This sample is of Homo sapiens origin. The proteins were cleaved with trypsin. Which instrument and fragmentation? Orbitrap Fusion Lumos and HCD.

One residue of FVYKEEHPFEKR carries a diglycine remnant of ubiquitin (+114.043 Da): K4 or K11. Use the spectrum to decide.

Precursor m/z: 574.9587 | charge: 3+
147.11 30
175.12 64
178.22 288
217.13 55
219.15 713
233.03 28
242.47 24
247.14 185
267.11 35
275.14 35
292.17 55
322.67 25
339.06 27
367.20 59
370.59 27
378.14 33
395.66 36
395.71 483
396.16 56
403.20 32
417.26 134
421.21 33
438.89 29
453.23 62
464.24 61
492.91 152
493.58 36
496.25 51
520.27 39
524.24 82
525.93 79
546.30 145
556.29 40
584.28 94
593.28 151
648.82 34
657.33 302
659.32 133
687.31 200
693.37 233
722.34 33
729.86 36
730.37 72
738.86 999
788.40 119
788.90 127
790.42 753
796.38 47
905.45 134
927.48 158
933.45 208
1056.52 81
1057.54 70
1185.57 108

The site is K11, that is, FVYKEEHPFEK(+114.04)R. The observation of y5 2+ at 395.71, y4 at 693.37 and y5 at 790.42 is consistent with K11 and inconsistent with K4.

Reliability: confident
Identified fragments: 738.86: y10 2+ | 790.42: y5 | 219.15: a2 | 395.71: y5 2+ | 657.33: y9 2+ | 693.37: y4 | 933.45: b7 | 247.14: b2 | 927.48: y6 | 492.91: y10 3+ | 593.28: y8 2+ | 546.30: y3 | 417.26: y2 | 905.45: a7 | 788.90: y11 2+ isotope | 788.40: y11 2+ | 1185.57: y8 | 584.28: y8-H2O 2+ | 524.24: KEEH internal | 1056.52: y7 | 525.93: y11 3+ | 175.12: y1 | 464.24: y6 2+ | 292.17: YK internal | 796.38: b6 | 729.86: y10-H2O 2+ | 267.11: EH internal | 648.82: y9-NH3 2+ | 421.21: YKE internal | 403.20: YKE-H2O internal